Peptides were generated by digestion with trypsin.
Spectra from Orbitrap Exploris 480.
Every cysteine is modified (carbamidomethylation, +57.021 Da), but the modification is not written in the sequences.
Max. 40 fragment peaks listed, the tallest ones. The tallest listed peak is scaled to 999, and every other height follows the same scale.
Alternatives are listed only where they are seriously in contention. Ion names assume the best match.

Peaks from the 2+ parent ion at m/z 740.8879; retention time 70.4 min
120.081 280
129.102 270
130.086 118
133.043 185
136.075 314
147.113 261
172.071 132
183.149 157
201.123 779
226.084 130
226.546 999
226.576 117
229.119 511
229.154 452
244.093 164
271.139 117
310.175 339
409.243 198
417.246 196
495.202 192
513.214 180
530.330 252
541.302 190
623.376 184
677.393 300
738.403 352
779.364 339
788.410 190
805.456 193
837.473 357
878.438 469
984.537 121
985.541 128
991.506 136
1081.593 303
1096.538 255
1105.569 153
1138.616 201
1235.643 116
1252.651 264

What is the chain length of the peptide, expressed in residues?
The peptide has 13 residues.

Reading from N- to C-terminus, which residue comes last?
K = lysine.

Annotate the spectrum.
147.113 (y1 +K), 310.175 (y2 +Y), 409.243 (y3 +V), 623.376 (y5 +TI), 738.403 (y6 +D), 837.473 (y7 +V), 984.537 (y8 +F), 1081.593 (y9 +P), 541.302 (y9++), 1138.616 (y10 +G), 1252.651 (y11 +N), 229.119 (b2 +VE), 129.102 (y1-H2O), 130.086 (y1-NH3), 1235.643 (y11-NH3), 201.123 (a2), 172.071 (int. NG), 226.084 (int. EN-H2O), 244.093 (int. EN), 120.081 (immonium F), 136.075 (immonium Y), 985.541 (y8 iso1)

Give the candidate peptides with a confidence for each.
- VENGPFVDTIVYK (prob. 0.99)

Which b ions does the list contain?
b2.

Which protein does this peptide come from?
ABC transporter substrate-binding protein (CBS1_04840, A0ABX5QRL8), residues 259 to 271.